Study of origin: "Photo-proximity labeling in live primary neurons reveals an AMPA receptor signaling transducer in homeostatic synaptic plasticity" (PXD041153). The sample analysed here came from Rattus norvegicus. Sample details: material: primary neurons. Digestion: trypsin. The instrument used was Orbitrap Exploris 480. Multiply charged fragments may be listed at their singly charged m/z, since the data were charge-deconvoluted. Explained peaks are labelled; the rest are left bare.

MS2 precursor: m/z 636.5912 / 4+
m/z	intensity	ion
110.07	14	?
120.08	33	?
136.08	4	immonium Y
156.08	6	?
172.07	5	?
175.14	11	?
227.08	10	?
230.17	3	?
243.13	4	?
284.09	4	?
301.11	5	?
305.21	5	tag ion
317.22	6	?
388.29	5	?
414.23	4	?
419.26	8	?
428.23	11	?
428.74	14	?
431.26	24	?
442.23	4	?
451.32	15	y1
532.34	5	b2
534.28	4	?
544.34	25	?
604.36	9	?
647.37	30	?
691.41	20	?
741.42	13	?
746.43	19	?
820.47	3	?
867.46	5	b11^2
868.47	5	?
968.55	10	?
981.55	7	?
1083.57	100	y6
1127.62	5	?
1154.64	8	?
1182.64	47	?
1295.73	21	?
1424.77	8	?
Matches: {"[+304.2071]-INYTYMLTRC[+57.0215]IQAC[+57.0215]K[+304.2071]": "fairly confident"}
Theoretical neutral mass: 2542.3355 Da
Precursor error: +0.1 ppm
Explained intensity: 25%
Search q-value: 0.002
Neutral mass: 2542.336 Da
Order taken from the database: I1-N2, Y3-R9, C10-I11, Q12-C14